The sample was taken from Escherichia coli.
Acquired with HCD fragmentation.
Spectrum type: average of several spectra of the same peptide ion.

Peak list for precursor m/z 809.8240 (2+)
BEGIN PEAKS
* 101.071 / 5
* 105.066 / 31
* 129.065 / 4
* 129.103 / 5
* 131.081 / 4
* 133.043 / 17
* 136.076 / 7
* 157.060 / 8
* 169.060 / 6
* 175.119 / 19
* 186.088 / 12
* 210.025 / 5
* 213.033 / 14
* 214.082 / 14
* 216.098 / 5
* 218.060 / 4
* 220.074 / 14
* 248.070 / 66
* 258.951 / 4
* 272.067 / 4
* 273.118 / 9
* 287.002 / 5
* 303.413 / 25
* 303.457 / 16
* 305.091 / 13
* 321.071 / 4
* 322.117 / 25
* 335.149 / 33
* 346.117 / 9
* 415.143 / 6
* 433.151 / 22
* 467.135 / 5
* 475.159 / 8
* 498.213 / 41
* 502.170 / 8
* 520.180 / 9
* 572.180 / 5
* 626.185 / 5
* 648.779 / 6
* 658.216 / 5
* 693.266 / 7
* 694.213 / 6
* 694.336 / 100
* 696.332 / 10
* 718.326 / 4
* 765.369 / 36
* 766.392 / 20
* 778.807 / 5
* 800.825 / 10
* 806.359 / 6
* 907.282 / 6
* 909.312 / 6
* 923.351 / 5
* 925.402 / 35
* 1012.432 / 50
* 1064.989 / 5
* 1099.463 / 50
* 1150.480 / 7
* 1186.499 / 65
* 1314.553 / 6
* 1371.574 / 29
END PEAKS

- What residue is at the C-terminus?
  Arginine, symbol R.

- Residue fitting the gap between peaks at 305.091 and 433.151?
  The separation is 128.060, consistent with glutamine (Q) at residue mass 128.059.

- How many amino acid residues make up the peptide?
  Number of residues: 14.

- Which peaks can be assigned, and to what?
  * 175.119 = y1
* 335.149 = y2
* 498.213 = y3
* 694.336 = y5
* 765.369 = y6
* 925.402 = y7
* 1012.432 = y8
* 1099.463 = y9
* 1186.499 = y10
* 1314.553 = y11
* 1371.574 = y12
* 248.070 = b2
* 305.091 = b3
* 433.151 = b4
* 520.180 = b5
* 648.779 = y11-H2O(2+)
* 415.143 = b4-H2O
* 502.170 = b5-H2O
* 220.074 = a2
* 800.825 = parent-H2O(2+)
* 186.088 = int GQ
* 216.098 = int QS
* 218.060 = int C(+57.02)G
* 273.118 = int GQS
* 346.117 = int C(+57.02)GQ
* 101.071 = immonium Q
* 133.043 = immonium C(cam)
* 136.076 = immonium Y

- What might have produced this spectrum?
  {"SC(+57.02)GQSSSC(+57.02)APVYC(+57.02)R": "very high"}

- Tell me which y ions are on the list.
  y1, y2, y3, y5, y6, y7, y8, y9, y10, y11 and y12.

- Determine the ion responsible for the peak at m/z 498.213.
  m/z 498.213: y3, the last 3 residues (YCR), charge 1+.